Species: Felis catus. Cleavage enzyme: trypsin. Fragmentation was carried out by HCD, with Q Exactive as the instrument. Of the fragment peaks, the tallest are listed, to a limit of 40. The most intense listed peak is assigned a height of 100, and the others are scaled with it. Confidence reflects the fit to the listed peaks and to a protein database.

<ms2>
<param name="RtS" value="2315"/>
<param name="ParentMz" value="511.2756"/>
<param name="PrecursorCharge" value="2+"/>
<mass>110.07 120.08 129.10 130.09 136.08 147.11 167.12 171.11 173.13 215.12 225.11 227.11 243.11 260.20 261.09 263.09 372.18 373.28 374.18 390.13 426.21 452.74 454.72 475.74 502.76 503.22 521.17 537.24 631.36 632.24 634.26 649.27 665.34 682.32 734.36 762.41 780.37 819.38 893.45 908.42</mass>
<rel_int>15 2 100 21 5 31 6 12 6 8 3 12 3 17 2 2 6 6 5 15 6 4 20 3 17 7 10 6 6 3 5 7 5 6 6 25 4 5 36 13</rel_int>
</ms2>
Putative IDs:
  KMMEEILK (very strong, 99%)
Chemical formula: C44H80N10O13S2 | Explained intensity: 66% | Bond coverage: 6 of 7 | From protein: Fibrinogen C-terminal domain-containing protein (FGG, A0ABI7YZQ5) | Residues: 114-121 | Observed mass: 1020.537 Da | Residues the ladder does not order: none
Labelled peaks: y1 = 147.11, y2 = 260.20, y3 = 373.28, y5 = 631.36, y6 = 762.41, y7 = 893.45, b5 = 649.27, y1-H2O = 129.10, y1-NH3 = 130.09, b2-NH3 = 243.11, b5-NH3 = 632.24, prec-NH3 2+ = 502.76, EEI internal = 372.18, MEE internal = 390.13, MEEI internal = 503.22, MMEE internal = 521.17